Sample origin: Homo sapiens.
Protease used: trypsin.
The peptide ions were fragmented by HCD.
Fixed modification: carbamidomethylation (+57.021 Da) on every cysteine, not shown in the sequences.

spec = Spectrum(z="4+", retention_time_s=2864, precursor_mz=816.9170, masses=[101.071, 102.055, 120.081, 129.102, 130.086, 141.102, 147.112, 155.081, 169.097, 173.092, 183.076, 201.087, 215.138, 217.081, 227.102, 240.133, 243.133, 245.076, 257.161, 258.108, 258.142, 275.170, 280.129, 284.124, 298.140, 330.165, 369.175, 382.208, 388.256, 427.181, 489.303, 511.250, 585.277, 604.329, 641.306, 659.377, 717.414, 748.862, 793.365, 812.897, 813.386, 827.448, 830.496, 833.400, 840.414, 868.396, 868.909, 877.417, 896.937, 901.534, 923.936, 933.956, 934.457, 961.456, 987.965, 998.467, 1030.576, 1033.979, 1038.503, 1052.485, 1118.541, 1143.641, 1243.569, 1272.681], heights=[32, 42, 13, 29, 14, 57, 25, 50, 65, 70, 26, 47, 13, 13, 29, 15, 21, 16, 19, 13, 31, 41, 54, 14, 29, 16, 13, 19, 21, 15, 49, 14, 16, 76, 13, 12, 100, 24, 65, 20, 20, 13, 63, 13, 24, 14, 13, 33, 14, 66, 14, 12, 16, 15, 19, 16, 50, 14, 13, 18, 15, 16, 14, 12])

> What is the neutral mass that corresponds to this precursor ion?
First m/z − 1.00728, then × 4: 3263.639 Da.

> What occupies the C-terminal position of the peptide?
That is lysine (K).

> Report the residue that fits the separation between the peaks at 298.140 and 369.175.
Observed difference: 71.035. Matching residue: alanine (A). Residue mass: 71.037.

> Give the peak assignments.
mz,ion
101.07,imm(Q)
102.06,a1
129.10,y1-H2O
130.09,y1-NH3
141.10,internal AP-CO
147.11,y1
155.08,internal PG
169.10,internal AP
173.09,a2
183.08,b2-H2O
201.09,b2
215.14,internal TI
217.08,internal ES
227.10,internal PE
240.13,internal APA
243.13,internal EL
257.16,y2-H2O
258.11,internal QE
258.14,y2-NH3
275.17,y2
280.13,b3-H2O
298.14,b3
330.17,internal IDT
369.18,b4
382.21,internal PGVQ
388.26,y3
427.18,internal PEAE
489.30,y4
511.25,internal PGVQE
604.33,y5
717.41,y6
748.86,b14(2+)
827.45,y15(2+)
830.50,y7
901.53,y8
923.94,b18-H2O(2+)
987.97,b19-H2O(2+)
1030.58,y9
1052.49,b20-H2O(2+)

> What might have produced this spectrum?
EAPAPEAESKQTEKDPGVQELEALIDTIQK, probability 0.99

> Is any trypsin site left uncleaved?
missed=2; after K10 and K14.

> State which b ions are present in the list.
b2, b3, b4 and b14.

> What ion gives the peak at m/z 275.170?
The ion observed at m/z 275.170 is y2. It represents the last 2 residues (QK), charge 1+.